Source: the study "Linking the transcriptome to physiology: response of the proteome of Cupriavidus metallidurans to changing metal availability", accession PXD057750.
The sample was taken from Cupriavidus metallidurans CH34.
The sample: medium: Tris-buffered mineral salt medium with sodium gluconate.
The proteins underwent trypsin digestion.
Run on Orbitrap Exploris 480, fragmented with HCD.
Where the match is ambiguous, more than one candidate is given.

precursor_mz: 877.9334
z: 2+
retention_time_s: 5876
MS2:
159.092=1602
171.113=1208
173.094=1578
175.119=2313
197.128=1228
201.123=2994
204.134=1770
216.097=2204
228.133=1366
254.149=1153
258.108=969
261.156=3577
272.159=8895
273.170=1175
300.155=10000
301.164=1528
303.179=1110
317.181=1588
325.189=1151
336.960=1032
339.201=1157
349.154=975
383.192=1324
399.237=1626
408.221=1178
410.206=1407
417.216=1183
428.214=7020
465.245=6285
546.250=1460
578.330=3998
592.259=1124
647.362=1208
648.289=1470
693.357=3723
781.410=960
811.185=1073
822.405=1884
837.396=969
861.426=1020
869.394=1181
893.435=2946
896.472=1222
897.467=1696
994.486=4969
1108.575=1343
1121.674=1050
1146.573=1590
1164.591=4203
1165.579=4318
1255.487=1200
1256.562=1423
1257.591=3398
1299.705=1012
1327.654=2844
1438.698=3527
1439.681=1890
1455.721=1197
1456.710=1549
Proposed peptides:
1. [Carbamidomethyl]-IEQYGLTAEDLGFGGK (leaning, 80%)
2. IE[Carbamidomethyl]QYGLTAEDLGFGGK (doubtful, 5%)
From protein: Histone-like nucleoid-structuring protein HNS-like: transcriptional regulator (stpA, Q1LH27); Protein's organism: Cupriavidus metallidurans
Matched peaks, taking the likeliest candidate: 171.113 b1; 173.094 TA internal; 204.134 y2; 258.108 EQ internal; 261.156 y3; 272.159 a2; 300.155 b2; 408.221 y4; 410.206 b3-H2O; 428.214 b3; 465.245 y5; 578.330 y6; 693.357 y7; 822.405 y8; 893.435 y9; 994.486 y10; 1146.573 y12-H2O; 1164.591 y12; 1327.654 y13; 1438.698 y14-NH3; 1455.721 y14